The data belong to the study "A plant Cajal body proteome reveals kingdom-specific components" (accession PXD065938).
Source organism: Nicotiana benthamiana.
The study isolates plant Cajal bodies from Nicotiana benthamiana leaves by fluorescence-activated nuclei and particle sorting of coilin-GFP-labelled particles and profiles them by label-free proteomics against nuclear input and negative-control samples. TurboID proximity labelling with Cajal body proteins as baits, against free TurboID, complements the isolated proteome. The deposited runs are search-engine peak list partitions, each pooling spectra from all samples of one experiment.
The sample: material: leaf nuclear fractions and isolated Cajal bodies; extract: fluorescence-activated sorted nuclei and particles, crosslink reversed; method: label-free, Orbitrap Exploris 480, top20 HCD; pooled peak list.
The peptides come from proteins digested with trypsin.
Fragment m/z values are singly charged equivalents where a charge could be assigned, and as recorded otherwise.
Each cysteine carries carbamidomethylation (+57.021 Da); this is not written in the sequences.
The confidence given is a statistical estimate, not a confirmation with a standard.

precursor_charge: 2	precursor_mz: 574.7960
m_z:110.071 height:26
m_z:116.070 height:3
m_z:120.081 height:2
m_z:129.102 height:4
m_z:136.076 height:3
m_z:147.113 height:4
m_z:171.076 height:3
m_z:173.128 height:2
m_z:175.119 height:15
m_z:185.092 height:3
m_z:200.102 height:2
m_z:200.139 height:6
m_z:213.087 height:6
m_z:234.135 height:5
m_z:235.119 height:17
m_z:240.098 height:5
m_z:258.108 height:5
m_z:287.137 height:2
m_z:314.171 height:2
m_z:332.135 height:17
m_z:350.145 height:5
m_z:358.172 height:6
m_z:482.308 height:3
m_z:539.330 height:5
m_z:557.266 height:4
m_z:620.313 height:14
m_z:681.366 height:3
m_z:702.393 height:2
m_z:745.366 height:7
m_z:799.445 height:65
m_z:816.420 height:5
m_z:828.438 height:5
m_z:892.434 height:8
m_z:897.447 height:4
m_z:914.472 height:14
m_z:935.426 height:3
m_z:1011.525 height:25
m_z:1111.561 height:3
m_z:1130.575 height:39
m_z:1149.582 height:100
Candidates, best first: {"HPDPYGPPLR": "99%"}
Modified residues: none
Theoretical neutral mass: 1147.5774 Da
Precursor error: +0.0 ppm
Intensity explained: 47%
Cleavages seen: 7 of 9
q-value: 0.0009
Precursor neutral mass: 1147.577 Da
Peptide ends: one end was not made by the enzyme
Fragment assignments: {"110.071": "imm(H)", "136.076": "imm(Y)", "175.119": "y1", "185.092": "internal-PD-CO", "213.087": "internal-PD", "235.119": "b2", "332.135": "b3-H2O", "350.145": "b3", "482.308": "y4", "539.330": "y5", "702.393": "y6", "799.445": "y7", "897.447": "y8-NH3", "914.472": "y8", "1011.525": "y9"}